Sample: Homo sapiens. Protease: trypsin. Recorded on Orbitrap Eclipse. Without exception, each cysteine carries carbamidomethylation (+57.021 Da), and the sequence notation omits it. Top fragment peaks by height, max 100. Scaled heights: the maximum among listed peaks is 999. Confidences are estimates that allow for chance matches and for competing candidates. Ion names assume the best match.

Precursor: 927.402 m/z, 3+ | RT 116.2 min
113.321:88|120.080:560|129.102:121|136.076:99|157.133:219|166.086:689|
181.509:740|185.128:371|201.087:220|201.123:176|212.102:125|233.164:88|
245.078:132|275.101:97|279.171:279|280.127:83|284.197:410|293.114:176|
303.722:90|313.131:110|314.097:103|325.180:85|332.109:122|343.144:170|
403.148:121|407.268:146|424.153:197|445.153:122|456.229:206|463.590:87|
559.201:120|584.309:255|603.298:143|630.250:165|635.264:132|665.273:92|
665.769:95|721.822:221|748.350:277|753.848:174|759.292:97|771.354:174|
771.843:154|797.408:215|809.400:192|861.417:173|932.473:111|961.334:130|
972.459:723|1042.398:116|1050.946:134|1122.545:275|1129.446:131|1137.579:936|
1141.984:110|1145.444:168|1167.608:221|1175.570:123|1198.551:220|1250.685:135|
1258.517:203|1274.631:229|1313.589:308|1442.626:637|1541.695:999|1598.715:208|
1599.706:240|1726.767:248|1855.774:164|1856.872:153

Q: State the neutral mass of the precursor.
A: From (m/z − 1.00728) × 3 we get 2779.184 Da.

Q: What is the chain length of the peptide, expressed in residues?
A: Number of residues: 24.

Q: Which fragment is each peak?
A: Imm-F at 120.08, Imm-Y at 136.08, a2 at 157.13, y1 at 166.09, b2 at 185.13, internal-EA at 201.09, internal-ED at 245.08, y2 at 279.17, b3 at 284.20, internal-ESD-H2O at 314.10, internal-ESD at 332.11, internal-AESD at 403.15, internal-EDEA at 445.15, b12^2+ at 721.82, b13^2+ at 771.35, b7 at 809.40, b8 at 972.46, b20-NH3^2+ at 1141.98, b10 at 1198.55, b11 at 1313.59, b12 at 1442.63, b13 at 1541.70, b14 at 1598.72, b14 iso1 at 1599.71, b15 at 1726.77

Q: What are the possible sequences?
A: ALVLDCHYPEDEVGQEDEAESDIF [confident, 99%]